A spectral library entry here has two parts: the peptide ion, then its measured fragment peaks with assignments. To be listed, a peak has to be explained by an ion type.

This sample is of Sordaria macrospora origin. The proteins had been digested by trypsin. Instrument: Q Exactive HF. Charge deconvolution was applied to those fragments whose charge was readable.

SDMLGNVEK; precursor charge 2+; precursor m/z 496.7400
72.082	657	Imm-V
84.045	94	Imm-E-H2O
84.082	219	Imm-K-NH3
86.097	790	Imm-L/I
104.053	968	Imm-M
129.103	999	y1-H2O
130.087	147	y1-NH3
147.113	235	y1
175.072	275	a2
203.067	412	b2
214.119	311	NV internal
258.145	170	y2-H2O
276.154	171	y2
316.096	122	b3-H2O
334.109	177	b3
546.290	798	y5
659.373	429	y6
790.411	227	y7
Estimated confidence: 0.99

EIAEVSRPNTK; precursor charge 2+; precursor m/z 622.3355
86.097	73	Imm-L/I
102.056	68	a1
129.103	124	y1-H2O
130.087	50	y1-NH3
147.113	86	y1
173.092	75	AE-CO internal
201.087	199	AE internal
215.140	851	a2
225.124	92	b2-H2O
243.134	205	b2
248.162	43	y2
296.161	142	b3-H2O
314.171	76	b3
425.204	69	b4-H2O
443.213	56	b4
459.257	104	y4
557.814	53	y10 2+
615.358	54	y5
702.392	339	y6
801.459	354	y7
912.487	63	y8-H2O
930.502	343	y8
983.525	52	y9-H2O
1001.539	999	y9
1243.669	551	precursor
Estimated confidence: 0.99

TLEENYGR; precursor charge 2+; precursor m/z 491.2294
84.045	60	Imm-E-H2O
86.097	234	Imm-L/I
136.076	482	Imm-Y
175.119	226	y1
187.144	999	a2
215.140	205	b2
232.142	65	y2
509.248	88	y4
638.289	201	y5
749.321	69	y6-H2O
767.332	495	y6
Estimated confidence: 0.90

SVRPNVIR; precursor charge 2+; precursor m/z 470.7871
70.066	317	Imm-P
72.082	380	Imm-V
86.097	751	Imm-L/I
112.088	148	Imm-R-NH3
158.093	161	y1-NH3
159.113	517	a2
175.119	999	y1
187.108	239	b2
271.175	91	y2-NH3
288.204	83	y2
343.210	207	b3
554.306	118	b5
598.368	708	y5
625.379	251	a6
653.377	303	b6
737.443	338	y6-NH3
738.461	267	a7
766.459	155	b7
Estimated confidence: 0.99

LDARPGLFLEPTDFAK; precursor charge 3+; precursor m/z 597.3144
129.103	88	y1-H2O
130.086	74	y1-NH3
147.113	89	y1
201.124	87	a2
215.140	76	LE-CO internal
218.151	87	y2
243.134	79	LE internal
314.136	145	PTD internal
365.219	197	y3
480.249	96	y4
581.297	149	y5
678.347	999	y6
723.417	315	b7
789.379	151	y7-H2O
807.390	90	y7
842.491	261	a8
870.487	611	b8
955.572	107	a9
983.569	159	b9
1237.639	120	y11
1676.864	80	y15
Estimated confidence: 0.90